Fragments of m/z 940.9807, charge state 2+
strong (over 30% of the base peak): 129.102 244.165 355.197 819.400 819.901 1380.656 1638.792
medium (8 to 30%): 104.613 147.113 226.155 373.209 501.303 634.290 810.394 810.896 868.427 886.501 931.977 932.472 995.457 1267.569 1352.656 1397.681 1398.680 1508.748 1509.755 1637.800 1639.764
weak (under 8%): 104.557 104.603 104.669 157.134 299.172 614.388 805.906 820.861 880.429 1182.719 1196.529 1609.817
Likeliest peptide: ALNFYRDDSNALKEPK - very high
PTMs: none
Elemental formula: C83H129N23O27
Calculated mass: 1879.9428 Da
Matched intensity: 89%
Bonds covered: 9 of 15
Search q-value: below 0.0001
From protein: Uncharacterized protein (Amuc_2112, B2UPP3)
Protein's organism: Akkermansia muciniphila
Neutral mass: 1879.947 Da
Order not fixed by the main ion series: A1-N3, F4-D7, S9-N10
Peak annotations: 147.113 = y1 +K | 244.165 = y2 +P | 373.209 = y3 +E | 501.303 = y4 +K | 614.388 = y5 +L | 886.501 = y8 +SNA | 299.172 = b3 +ALN | 880.429 = b7 | 995.457 = b8 +D | 1196.529 = b10 +SN | 1267.569 = b11 +A | 634.290 = b11(2+) | 1380.656 = b12 +L | 1508.748 = b13 +K | 1637.800 = b14 +E | 819.400 = b14(2+) | 129.102 = y1-H2O | 226.155 = y2-H2O | 355.197 = y3-H2O | 810.394 = b14-H2O(2+) | 157.134 = a2 | 1352.656 = a12 | 931.977 = prec-H2O(2+) | 932.472 = prec-NH3(2+) | 810.896 = b14-H2O(2+)+i | 819.901 = b14(2+)+i | 1509.755 = b13+i | 1638.792 = b14+i

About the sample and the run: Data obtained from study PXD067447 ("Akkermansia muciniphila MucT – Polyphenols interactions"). The sample was obtained from Akkermansia muciniphila ATCC BAA-835. The sample: strain: MucT (ATCC BAA-835); material: cells; medium: basal medium; treatment: vehicle control; time: 12 h. The protease here was trypsin. Spectra from Orbitrap Exploris 480, fragmentation method HCD.